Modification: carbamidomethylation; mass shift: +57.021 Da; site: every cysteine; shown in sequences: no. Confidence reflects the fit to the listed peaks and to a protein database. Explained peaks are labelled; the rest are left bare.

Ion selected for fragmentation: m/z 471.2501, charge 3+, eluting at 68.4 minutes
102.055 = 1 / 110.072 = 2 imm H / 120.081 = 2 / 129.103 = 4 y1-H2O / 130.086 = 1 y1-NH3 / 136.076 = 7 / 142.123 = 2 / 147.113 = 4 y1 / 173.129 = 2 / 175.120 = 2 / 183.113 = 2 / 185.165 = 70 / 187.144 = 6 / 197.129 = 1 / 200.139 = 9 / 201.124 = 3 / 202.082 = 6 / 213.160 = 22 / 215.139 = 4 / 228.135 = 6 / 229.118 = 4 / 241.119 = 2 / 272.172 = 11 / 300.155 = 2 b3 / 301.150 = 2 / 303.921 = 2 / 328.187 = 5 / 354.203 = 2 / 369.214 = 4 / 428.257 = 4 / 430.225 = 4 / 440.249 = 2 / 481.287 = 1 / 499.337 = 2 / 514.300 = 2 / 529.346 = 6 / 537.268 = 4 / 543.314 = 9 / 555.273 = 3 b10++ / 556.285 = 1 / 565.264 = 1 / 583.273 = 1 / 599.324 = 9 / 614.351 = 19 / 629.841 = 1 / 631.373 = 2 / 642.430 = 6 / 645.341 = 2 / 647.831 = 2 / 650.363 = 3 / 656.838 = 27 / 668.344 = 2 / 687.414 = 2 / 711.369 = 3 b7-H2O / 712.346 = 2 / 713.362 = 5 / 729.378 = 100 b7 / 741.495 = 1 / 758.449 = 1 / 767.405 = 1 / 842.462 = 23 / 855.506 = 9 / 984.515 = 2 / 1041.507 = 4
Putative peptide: TTPVSSRDHQRK (40%)
Precursor neutral mass: 1410.728 Da

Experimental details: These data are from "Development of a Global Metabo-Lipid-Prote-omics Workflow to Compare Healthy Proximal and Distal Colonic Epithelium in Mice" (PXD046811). The sample was obtained from Mus musculus. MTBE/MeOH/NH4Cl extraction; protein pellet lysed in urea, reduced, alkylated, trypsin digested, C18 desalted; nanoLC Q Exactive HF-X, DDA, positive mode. Conditions of this sample: genotype: wild type; health: healthy. Protein digestion was performed with trypsin. Measured on Q Exactive HF-X (HCD).